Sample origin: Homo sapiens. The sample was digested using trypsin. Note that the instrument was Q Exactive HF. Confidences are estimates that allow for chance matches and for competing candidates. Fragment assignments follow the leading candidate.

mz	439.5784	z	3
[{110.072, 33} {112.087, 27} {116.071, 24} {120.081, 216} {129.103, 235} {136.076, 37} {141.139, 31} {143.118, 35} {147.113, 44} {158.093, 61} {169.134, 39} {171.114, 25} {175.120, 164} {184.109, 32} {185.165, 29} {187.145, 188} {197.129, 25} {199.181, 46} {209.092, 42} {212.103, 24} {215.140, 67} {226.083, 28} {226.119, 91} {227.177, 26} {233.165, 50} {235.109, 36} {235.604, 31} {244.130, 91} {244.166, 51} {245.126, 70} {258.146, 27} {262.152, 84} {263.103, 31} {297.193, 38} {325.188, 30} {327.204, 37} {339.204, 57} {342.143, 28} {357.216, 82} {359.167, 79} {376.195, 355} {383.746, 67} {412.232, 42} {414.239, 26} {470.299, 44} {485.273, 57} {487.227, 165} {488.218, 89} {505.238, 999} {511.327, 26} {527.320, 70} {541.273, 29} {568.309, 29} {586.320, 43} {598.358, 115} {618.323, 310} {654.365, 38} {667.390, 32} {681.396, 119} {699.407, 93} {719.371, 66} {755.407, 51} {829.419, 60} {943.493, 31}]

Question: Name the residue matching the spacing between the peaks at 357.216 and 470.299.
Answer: The observed gap, 113.083, agrees with the residue mass of leucine or isoleucine (L/I), 113.084.

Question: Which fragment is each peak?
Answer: 175.120 -> y1; 262.152 -> y2; 376.195 -> y3; 505.238 -> y4; 618.323 -> y5; 719.371 -> y6; 244.130 -> b2; 357.216 -> b3; 470.299 -> b4; 527.320 -> b5; 598.358 -> b6; 699.407 -> b7; 158.093 -> y1-NH3; 245.126 -> y2-NH3; 359.167 -> y3-NH3; 487.227 -> y4-H2O; 829.419 -> y8-H2O; 943.493 -> y9-NH3; 226.119 -> b2-H2O; 339.204 -> b3-H2O; 681.396 -> b7-H2O; 143.118 -> int. LG-CO; 171.114 -> int. LG; 187.145 -> int. TI-CO; 197.129 -> int. TI-H2O; 199.181 -> int. IL-CO; 215.140 -> int. TI; 227.177 -> int. IL; 112.087 -> immonium R-NH3

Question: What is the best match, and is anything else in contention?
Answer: DKILGATIENSR (firm)

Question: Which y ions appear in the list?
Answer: y1, y2, y3, y4, y5 and y6.